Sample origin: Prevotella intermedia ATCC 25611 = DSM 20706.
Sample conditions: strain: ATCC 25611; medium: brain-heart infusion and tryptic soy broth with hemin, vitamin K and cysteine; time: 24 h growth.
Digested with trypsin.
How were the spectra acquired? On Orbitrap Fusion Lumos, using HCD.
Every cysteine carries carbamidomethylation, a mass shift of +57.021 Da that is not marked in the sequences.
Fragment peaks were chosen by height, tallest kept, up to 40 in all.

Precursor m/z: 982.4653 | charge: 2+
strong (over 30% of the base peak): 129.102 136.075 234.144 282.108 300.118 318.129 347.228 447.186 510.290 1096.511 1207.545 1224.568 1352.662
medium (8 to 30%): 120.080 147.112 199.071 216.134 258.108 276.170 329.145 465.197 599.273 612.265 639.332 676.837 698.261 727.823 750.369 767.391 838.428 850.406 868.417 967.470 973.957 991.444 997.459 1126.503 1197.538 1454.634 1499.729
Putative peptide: unassigned
Observed mass: 1962.916 Da